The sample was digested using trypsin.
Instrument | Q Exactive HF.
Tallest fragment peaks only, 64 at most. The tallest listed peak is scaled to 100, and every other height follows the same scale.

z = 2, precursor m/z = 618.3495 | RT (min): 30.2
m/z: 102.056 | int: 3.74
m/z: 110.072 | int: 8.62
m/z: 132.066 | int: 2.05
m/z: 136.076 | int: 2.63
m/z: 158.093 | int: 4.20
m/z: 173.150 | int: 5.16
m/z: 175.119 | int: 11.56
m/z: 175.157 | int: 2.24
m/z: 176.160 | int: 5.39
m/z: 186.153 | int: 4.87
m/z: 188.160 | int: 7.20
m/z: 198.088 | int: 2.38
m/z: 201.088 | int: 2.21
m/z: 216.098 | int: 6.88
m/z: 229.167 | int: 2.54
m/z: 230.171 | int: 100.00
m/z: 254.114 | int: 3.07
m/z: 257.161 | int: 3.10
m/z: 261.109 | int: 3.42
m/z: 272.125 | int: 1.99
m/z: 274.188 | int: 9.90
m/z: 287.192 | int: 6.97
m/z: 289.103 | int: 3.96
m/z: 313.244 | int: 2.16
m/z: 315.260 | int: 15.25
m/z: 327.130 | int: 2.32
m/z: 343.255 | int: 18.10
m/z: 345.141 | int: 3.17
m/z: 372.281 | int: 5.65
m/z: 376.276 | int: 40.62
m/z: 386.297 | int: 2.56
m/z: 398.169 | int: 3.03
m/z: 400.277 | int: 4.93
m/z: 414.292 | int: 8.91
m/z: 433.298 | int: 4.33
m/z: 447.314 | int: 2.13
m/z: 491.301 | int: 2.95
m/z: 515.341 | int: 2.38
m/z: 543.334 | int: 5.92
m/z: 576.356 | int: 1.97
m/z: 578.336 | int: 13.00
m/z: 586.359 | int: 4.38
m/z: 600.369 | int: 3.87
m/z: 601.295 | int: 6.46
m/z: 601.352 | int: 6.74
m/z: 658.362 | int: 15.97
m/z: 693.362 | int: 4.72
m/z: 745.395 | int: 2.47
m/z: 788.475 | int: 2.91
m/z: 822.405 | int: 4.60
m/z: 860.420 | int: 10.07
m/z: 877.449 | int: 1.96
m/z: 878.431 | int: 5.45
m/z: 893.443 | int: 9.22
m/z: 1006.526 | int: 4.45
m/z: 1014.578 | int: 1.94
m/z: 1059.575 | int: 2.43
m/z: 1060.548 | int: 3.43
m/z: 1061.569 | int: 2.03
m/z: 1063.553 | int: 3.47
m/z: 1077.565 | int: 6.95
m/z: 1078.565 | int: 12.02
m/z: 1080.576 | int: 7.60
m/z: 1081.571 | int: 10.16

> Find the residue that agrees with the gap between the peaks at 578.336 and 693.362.
For a gap of 115.026, the match is aspartate (D), with residue mass 115.027.

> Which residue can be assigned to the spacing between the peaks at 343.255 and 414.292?
The gap is 71.037, which matches alanine (A), residue mass 71.037.

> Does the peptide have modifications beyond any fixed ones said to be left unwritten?
Affirmative: a TMT 6/10/11-plex tag on the N-terminus and a TMT 6/10/11-plex tag on K7.

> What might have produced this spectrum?
(tmt)-LAEDSDK(tmt) (99%)

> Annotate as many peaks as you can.
102.056 imm. E, 230.171 tag ion, 315.260 a1, 343.255 b1, 376.276 y1, 386.297 a2, 414.292 b2, 491.301 y2, 515.341 a3, 543.334 b3, 578.336 y3, 658.362 b4, 693.362 y4, 745.395 b5, 822.405 y5, 860.420 b6, 893.443 y6